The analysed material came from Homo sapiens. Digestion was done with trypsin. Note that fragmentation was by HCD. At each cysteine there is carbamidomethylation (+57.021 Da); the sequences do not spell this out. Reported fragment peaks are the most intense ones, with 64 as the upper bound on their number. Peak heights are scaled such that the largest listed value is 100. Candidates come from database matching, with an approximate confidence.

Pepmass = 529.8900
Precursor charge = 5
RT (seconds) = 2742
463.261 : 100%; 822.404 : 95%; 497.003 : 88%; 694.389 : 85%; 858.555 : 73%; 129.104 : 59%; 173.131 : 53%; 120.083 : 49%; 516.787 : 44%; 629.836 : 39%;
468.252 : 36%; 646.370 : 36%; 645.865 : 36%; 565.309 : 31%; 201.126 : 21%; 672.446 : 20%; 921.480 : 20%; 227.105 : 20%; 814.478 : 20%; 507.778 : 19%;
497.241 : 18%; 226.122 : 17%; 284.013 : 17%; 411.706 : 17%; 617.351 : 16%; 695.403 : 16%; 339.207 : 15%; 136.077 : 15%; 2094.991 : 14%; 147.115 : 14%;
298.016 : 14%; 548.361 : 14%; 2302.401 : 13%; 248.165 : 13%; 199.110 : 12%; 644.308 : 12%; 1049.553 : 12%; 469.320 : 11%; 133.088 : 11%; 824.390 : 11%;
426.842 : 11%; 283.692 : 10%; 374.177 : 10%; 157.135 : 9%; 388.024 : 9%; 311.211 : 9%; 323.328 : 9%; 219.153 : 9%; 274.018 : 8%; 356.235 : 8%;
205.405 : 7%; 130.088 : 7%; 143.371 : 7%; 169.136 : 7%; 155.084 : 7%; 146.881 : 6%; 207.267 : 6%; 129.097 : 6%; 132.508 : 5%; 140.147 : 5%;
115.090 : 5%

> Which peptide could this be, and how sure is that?
VPDQGFIKFPEPGAIKVPEQGYTK
Posterior probability: 0.99

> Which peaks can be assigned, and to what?
y_13^3 at 463.261; y_7 at 822.404; y_13^2 at 694.389; y_1-18 at 129.104; immonium F at 120.083; b_9^2 at 516.787; b_11^2 at 629.836; y_4 at 468.252; y_12^2 iso1 at 646.370; y_12^2 at 645.865; b_10^2 at 565.309; y_8 at 921.480; int(PE) at 227.105; b_9-18^2 at 507.778; b_5 at 497.241; int(PGA) at 226.122; y_7^2 at 411.706; y_11^2 at 617.351; int(PGAI) at 339.207; immonium Y at 136.077; y_1 at 147.115; y_2 at 248.165; int(PE-28) at 199.110; b_6 at 644.308; y_9 at 1049.553; int(FPE) at 374.177; y_1-17 at 130.088; a_2 at 169.136; int(PG) at 155.084

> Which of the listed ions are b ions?
b5, b6, b9, b10 and b11.

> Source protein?
Small proline-rich protein 3 (SPRR3, Q9UBC9), residues 117 to 140.

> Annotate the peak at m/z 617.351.
The peak at m/z 617.351 is assigned to y_11^2, which represents the last 11 residues (AIKVPEQGYTK), charge 2+.

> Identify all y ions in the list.
y1, y2, y4, y7, y8, y9, y11, y12 and y13.